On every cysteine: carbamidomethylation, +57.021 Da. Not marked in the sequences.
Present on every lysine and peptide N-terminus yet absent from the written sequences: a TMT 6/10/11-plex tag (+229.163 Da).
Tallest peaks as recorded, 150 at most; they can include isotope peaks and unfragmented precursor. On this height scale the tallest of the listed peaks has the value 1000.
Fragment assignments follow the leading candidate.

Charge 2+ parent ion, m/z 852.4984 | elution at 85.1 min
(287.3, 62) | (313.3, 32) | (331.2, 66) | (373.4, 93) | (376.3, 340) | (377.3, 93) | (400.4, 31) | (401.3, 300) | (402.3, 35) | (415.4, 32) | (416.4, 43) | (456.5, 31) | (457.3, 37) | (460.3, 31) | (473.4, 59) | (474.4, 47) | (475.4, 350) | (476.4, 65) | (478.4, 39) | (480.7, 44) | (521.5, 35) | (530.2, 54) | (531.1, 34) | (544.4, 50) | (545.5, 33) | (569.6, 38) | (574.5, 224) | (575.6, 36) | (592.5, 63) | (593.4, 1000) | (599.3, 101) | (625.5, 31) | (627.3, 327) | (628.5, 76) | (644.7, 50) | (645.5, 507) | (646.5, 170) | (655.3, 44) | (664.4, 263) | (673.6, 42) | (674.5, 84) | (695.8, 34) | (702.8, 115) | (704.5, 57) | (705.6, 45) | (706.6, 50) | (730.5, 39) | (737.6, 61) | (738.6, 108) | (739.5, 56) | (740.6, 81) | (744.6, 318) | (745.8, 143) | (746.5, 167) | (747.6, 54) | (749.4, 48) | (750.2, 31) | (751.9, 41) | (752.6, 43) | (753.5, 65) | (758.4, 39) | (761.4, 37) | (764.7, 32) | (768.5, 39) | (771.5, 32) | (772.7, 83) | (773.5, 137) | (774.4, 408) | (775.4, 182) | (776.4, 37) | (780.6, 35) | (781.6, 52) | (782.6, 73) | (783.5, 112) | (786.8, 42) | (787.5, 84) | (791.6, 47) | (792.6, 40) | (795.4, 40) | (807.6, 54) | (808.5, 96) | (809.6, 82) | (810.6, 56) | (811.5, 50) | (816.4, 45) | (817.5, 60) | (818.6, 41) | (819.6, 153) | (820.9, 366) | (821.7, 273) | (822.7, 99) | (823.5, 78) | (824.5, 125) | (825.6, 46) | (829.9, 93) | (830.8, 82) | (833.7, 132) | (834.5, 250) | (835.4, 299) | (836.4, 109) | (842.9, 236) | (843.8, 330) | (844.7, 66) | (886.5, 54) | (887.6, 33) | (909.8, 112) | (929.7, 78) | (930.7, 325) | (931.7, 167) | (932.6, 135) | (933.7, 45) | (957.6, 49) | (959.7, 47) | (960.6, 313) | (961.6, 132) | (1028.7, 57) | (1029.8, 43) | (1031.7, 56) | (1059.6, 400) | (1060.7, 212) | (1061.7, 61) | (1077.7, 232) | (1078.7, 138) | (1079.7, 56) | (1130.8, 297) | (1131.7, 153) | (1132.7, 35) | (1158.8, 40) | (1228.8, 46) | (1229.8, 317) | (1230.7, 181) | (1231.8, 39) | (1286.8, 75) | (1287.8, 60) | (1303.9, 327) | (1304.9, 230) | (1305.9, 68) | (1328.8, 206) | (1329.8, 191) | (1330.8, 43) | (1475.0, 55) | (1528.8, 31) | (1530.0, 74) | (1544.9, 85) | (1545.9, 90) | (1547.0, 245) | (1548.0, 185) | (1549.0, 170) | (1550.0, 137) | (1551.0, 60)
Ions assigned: 376.3 y1; 475.4 y2; 574.5 y3; 645.5 y4; 744.6 y5; 930.7 y6; 1077.7 y7; 1303.9 y9; 287.3 b1; 401.3 b2; 627.3 b4; 774.4 b5; 960.6 b6; 1059.6 b7; 1130.8 b8; 1229.8 b9; 1328.8 b10; 1286.8 y9-NH3; 599.3 a4; 746.5 a5; 843.8 precursor-H2O++; 377.3 y1 13C; 402.3 b2 13C; 476.4 y2 13C; 575.6 y3 13C; 646.5 y4 13C; 745.8 y5 13C; 775.4 b5 13C; 931.7 y6 13C; 961.6 b6 13C; 1078.7 y7 13C; 1131.7 b8 13C; 1230.7 b9 13C; 1287.8 y9-NH3 13C; 1304.9 y9 13C; 1329.8 b10 13C
Matches:
1. GNPEFWVAVVK - 99%
Modified residues: only the fixed ones
Molecular formula: C76[13C]8H128N16[15N]2O19
Precursor error: +0.6 ppm
Explained intensity: 45%
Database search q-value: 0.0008
Protein match: Large ribosomal subunit protein uL16 (rplP, Q31L14)
Position in protein: 88-98
Precursor neutral mass: 1702.982 Da
Residues the ladder does not order: P3-E4

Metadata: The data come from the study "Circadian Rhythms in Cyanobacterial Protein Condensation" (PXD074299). Taxon: Synechococcus elongatus PCC 7942 = FACHB-805. Sample conditions: strain: PCC 7942; time: dusk; extract: insoluble pellet fraction. Digestion was done with trypsin. Recorded with CID fragmentation (instrument: Orbitrap Fusion Lumos). Fragment tolerance: 0.5 m/z.